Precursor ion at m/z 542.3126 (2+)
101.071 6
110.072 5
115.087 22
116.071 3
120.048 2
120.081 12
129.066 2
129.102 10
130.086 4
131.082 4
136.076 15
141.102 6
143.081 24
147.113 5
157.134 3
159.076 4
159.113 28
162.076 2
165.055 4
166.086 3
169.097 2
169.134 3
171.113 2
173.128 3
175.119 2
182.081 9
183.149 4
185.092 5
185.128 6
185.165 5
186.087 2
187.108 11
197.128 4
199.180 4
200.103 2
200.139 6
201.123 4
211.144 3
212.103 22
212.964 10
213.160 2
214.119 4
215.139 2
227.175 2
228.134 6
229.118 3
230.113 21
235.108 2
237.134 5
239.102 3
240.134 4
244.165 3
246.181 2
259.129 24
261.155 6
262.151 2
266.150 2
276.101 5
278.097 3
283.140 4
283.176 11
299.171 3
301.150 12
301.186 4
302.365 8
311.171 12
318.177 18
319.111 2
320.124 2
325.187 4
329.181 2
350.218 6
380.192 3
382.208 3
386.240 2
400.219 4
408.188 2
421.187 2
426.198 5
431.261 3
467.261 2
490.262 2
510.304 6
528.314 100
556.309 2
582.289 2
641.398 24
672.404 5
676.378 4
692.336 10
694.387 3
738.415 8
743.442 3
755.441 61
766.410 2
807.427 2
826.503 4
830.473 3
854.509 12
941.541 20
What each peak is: y1 = 147.11, y3 = 261.16, y4 = 318.18, y5 = 431.26, y6 = 528.31, y7 = 641.40, y8 = 755.44, y9 = 854.51, y10 = 941.54, b2 = 143.08, b3 = 230.11, b4 = 329.18, b6 = 556.31, y1-H2O = 129.10, y1-NH3 = 130.09, y2-NH3 = 187.11, y4-NH3 = 301.15, y8-NH3 = 738.42, b3-H2O = 212.10, b4-H2O = 311.17, b5-NH3 = 426.20, a2 = 115.09, a4 = 301.19, int. AS-CO = 131.08, int. AS = 159.08, int. LG = 171.11, int. LP-CO = 183.15, int. NL-CO = 200.14, int. LP = 211.14, int. VN = 214.12, int. NL = 228.13, int. NLP = 325.19, int. PLGGG = 382.21
Ranked matches:
1. AASVNLPLGGGK (99%)
Chemical formula: C47H82N14O15
Cleavages seen: 9 of 11
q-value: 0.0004
Precursor neutral mass: 1082.611 Da
Order taken from the database: none

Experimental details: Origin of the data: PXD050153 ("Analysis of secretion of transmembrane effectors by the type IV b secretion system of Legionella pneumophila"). The sample was sourced from Legionella pneumophila. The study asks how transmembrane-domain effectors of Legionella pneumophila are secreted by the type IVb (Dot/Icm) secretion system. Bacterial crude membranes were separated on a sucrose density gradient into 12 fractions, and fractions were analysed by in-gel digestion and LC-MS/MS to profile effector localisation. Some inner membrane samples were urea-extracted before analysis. Proteolysis was carried out with trypsin. Instrument = Q Exactive; fragmentation = HCD.